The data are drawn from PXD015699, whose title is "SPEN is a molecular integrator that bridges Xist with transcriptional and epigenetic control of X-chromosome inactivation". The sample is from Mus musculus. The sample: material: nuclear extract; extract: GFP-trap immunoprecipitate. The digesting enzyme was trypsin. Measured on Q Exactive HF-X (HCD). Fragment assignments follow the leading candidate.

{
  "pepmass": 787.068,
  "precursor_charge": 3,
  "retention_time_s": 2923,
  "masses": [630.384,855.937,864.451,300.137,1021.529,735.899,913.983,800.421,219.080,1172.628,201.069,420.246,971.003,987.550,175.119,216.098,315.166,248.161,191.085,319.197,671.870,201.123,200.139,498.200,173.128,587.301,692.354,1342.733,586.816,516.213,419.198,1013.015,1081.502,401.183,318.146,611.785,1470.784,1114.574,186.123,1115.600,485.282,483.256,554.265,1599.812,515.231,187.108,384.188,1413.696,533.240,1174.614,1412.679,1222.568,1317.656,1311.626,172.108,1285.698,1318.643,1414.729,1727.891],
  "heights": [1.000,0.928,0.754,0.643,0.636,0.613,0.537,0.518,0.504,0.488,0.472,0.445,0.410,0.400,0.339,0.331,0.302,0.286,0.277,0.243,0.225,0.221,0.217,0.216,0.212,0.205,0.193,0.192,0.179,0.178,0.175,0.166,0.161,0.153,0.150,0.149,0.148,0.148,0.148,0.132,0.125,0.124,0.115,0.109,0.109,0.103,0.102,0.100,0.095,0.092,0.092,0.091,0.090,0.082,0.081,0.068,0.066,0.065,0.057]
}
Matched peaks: 248.161 -> y2 +TK, 319.197 -> y3 +A, 420.246 -> y4 +T, 630.384 -> y6 +PI, 987.550 -> y10, 1115.600 -> y11 +Q, 1172.628 -> y12 +G, 586.816 -> y12 2+, 1285.698 -> y13 +L, 1342.733 -> y14 +G, 671.870 -> y14 2+, 1470.784 -> y16 +GA, 735.899 -> y16 2+, 800.421 -> y17 2+ +E, 1727.891 -> y18 +Q, 864.451 -> y18 2+, 913.983 -> y19 2+ +V, 971.003 -> y20 2+ +N, 1021.529 -> y21 2+ +T, 1114.574 -> y23 2+ +SV, 219.080 -> b2 +MS, 318.146 -> b3 +V, 419.198 -> b4 +T, 533.240 -> b5 +N, 855.937 -> y18-NH3 2+, 1013.015 -> y21-NH3 2+, 201.069 -> b2-H2O, 300.137 -> b3-H2O, 401.183 -> b4-H2O, 515.231 -> b5-H2O, 516.213 -> b5-NH3, 191.085 -> a2, 173.128 -> VT-CO internal, 186.123 -> GK internal, 187.108 -> SV internal, 201.123 -> VT internal, 216.098 -> TN internal, 315.166 -> VTN internal
Candidate sequences:
- MSVTNVQEGAGLGQGGKDPITATK, 99%
Mods: none | Elemental formula: C98H167N29O36S | Calculated monoisotopic mass: 2358.1849 Da | Intensity explained: 82% | Bond coverage: 17 of 23 | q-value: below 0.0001 | Protein's organism: Mus musculus